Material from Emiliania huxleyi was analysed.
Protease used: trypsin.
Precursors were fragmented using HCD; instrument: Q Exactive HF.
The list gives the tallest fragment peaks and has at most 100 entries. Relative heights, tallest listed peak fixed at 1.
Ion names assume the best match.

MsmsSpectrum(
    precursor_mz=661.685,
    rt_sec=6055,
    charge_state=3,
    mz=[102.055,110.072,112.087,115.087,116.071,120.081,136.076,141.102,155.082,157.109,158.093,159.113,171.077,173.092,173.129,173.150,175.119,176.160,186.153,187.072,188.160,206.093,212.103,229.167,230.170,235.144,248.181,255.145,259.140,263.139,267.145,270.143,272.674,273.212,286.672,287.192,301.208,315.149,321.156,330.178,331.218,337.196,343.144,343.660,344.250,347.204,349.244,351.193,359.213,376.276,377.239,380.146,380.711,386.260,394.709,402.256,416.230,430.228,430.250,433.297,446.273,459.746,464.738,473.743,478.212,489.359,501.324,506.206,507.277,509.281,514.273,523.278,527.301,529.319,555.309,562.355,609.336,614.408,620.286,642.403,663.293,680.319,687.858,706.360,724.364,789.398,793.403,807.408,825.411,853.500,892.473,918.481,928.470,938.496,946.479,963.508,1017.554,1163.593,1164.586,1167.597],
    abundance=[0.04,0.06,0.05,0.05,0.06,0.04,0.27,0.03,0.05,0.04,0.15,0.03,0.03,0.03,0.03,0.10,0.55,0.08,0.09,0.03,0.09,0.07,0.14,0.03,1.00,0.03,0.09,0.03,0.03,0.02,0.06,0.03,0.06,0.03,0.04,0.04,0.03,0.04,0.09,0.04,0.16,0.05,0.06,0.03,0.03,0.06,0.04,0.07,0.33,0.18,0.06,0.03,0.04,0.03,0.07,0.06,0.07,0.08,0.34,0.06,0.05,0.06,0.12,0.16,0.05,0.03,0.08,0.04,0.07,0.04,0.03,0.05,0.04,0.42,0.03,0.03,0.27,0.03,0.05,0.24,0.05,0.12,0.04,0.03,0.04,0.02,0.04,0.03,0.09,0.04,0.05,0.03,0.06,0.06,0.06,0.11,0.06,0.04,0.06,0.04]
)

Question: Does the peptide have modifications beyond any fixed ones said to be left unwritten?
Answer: Yes, it is modified: a TMT 6/10/11-plex tag on the N-terminus.

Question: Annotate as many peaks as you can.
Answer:
- imm(E), 102.06
- imm(R-NH3), 112.09
- imm(Y), 136.08
- y1-H2O, 157.11
- y1-NH3, 158.09
- y1, 175.12
- intact tag, 230.17
- y2-NH3, 259.14
- b3++, 286.67
- y3-NH3, 330.18
- y3, 347.20
- b4++, 351.19
- TDY internal, 380.15
- b5++, 394.71
- b6++, 430.23
- y4, 446.27
- b7-H2O++, 464.74
- b7++, 473.74
- b8-H2O++, 514.27
- b8++, 523.28
- b3-NH3, 555.31
- y5, 609.34
- b11++, 687.86
- y13++, 706.36
- y6, 724.36
- y7, 825.41
- a7, 918.48
- b7-H2O, 928.47
- y8, 938.50
- b7, 946.48

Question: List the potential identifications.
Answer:
* (tmt)-RGEESASVLTDYVATR (confidence 99%)

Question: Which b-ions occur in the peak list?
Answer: b3, b4, b5, b6, b7, b8 and b11.

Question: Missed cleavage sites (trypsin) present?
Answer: 1, namely after R1.